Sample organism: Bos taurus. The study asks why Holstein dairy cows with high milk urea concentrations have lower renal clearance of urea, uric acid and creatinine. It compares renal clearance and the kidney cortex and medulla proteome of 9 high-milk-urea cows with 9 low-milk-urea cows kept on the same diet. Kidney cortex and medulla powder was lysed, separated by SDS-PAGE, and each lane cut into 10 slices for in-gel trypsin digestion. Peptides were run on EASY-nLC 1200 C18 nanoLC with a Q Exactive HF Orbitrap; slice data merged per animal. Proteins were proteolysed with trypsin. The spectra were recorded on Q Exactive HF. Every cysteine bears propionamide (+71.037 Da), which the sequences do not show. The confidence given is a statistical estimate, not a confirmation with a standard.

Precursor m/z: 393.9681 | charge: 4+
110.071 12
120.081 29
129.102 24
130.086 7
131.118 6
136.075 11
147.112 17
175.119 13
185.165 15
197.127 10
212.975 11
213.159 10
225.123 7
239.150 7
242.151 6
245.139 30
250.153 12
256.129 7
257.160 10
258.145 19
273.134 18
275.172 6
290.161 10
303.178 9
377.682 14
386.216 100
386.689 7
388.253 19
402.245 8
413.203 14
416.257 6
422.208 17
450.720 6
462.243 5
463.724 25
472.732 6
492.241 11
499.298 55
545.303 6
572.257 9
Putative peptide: YRDHVTATQLIQK, high, 99%
Modified residues: none | Chemical formula: C69H113N21O21 | Calculated mass: 1571.8420 Da | Matched intensity: 35% | Bonds covered: 7 of 12 | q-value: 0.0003 | Protein match: Lipopolysaccharide-responsive and beige-like anchor protein (LRBA, A0A3Q1MGD3) | Order taken from the database: Y1-H4, V5-T6, Q9-L10
Fragment assignments: 110.071 -> imm. H, 129.102 -> y(1)-H2O, 130.086 -> y(1)-NH3, 136.075 -> imm. Y, 147.112 -> y(1), 257.160 -> y(2)-H2O, 258.145 -> y(2)-NH3, 275.172 -> y(2), 377.682 -> b(6)-H2O++, 386.689 -> b(6)++, 388.253 -> y(3), 413.203 -> b(7)-H2O++, 422.208 -> b(7)++, 463.724 -> b(8)-H2O++, 472.732 -> b(8)++, 572.257 -> b(4)